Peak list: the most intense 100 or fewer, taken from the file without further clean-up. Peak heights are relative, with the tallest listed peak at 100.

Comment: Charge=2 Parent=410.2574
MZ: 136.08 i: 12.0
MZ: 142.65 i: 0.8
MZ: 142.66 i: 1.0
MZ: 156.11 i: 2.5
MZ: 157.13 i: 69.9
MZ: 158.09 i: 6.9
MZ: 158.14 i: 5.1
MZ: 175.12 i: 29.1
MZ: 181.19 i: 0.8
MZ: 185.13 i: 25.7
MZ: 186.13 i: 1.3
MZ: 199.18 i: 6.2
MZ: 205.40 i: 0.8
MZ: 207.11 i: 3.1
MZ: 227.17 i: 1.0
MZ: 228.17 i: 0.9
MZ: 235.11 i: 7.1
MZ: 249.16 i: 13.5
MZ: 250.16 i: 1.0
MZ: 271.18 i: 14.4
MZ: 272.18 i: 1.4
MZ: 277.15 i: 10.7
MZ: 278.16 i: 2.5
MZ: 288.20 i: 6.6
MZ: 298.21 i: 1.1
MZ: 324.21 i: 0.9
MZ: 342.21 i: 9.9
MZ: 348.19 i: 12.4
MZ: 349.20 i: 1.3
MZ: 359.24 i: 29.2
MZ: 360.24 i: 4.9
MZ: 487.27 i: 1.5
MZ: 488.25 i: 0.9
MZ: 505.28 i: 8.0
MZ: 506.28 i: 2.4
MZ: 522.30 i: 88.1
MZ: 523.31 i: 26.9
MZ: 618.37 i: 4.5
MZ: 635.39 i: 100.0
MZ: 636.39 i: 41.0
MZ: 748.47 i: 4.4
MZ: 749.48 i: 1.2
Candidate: AIYLAIR
Chance of being right: 0.95
Modified residues: none | Chemical formula: C39H66N10O9 | Monoisotopic mass: 818.5014 Da | Precursor error: -1.4 ppm | Explained intensity: 72% | Bond coverage: 6 of 6 | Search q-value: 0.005 | Organism: Homo sapiens
Ion assignments:
  136.08 immonium Y
  157.13 a2
  158.09 y1-NH3
  158.14 a2 M+1
  175.12 y1
  185.13 b2
  186.13 b2 M+1
  249.16 IY-CO internal
  250.16 IY-CO internal M+1
  271.18 y2-NH3
  272.18 y2-NH3 M+1
  277.15 IY internal
  278.16 IY internal M+1
  288.20 y2
  298.21 LAI internal
  342.21 y3-NH3
  348.19 b3
  349.20 b3 M+1
  359.24 y3
  360.24 y3 M+1
  635.39 y5
  636.39 y5 M+1
  748.47 y6
  749.48 y6 M+1

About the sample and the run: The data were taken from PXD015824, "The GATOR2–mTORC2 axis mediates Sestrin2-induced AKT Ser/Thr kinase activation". Source organism: Homo sapiens. Experimental condition: strain: HepG2; material: cell lysate; extract: anti-Flag pull-down; time: 24 h after adenovirus. The digest was prepared with trypsin. Mass spectrometer Orbitrap Fusion, fragmentation HCD.